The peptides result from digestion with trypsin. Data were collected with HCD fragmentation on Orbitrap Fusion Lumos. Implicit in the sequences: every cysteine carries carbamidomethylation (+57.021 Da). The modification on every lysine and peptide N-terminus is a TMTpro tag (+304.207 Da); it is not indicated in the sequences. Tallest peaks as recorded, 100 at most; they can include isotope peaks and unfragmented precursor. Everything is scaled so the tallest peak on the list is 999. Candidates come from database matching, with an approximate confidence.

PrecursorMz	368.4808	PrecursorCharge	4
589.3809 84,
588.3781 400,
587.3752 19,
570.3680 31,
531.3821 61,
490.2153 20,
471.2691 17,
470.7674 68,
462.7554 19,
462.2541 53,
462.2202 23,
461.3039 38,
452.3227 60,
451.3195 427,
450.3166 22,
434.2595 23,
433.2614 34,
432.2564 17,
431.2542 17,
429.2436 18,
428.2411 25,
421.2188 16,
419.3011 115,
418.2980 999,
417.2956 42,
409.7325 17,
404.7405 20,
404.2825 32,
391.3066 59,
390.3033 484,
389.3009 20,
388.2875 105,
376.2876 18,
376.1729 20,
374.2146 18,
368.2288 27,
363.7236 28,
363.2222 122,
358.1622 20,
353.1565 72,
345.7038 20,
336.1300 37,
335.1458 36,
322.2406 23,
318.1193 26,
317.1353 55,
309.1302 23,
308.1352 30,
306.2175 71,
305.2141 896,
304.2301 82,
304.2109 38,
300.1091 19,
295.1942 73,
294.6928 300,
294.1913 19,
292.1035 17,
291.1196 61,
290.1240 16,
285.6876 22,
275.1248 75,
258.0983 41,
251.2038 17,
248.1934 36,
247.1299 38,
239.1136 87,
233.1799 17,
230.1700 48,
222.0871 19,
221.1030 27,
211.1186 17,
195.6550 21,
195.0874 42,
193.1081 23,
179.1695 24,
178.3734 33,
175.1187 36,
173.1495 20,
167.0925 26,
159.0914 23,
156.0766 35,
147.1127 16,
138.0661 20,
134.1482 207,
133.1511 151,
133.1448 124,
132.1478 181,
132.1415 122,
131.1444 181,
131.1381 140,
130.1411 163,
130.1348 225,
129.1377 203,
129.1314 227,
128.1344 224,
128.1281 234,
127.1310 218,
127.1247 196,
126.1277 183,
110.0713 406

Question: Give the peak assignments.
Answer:
| m/z | ion |
|---|---|
| 451.3195 | y1 |
| 588.3781 | y2 |
| 294.6928 | y2^2 |
| 363.2222 | y3^2 |
| 470.7674 | y5^2 |
| 418.2980 | b1 |
| 531.3821 | b2 |
| 570.3680 | y2-H2O |
| 404.7405 | y4-H2O^2 |
| 462.2541 | y5-NH3^2 |
| 433.2614 | b5-H2O^2 |
| 390.3033 | a1 |
| 211.1186 | internal TH-CO |
| 221.1030 | internal TH-H2O |
| 239.1136 | internal TH |
| 247.1299 | internal HH-CO |
| 275.1248 | internal HH |
| 335.1458 | internal NTH-H2O |
| 353.1565 | internal NTH |
| 358.1622 | internal THH-H2O |
| 376.1729 | internal THH |
| 490.2153 | internal NTHH |
| 110.0713 | H immonium |
| 305.2141 | intact tag |
| 126.1277 | reporter |
| 127.1247 | reporter |
| 127.1310 | reporter |
| 128.1281 | reporter |
| 128.1344 | reporter |
| 129.1314 | reporter |
| 129.1377 | reporter |
| 130.1348 | reporter |
| 130.1411 | reporter |
| 131.1381 | reporter |
| 131.1444 | reporter |
| 132.1415 | reporter |
| 132.1478 | reporter |
| 133.1448 | reporter |
| 133.1511 | reporter |
| 134.1482 | reporter |
| 295.1942 | y2^2 iso1 |
| 306.2175 | intact tag iso1 |
| 363.7236 | y3^2 iso1 |
| 391.3066 | a1 iso1 |
| 419.3011 | b1 iso1 |
| 452.3227 | y1 iso1 |
| 462.7554 | y5-NH3^2 iso1 |
| 471.2691 | y5^2 iso1 |
| 589.3809 | y2 iso1 |

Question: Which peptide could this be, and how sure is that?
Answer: LLNTHHK
Certainty: 0.99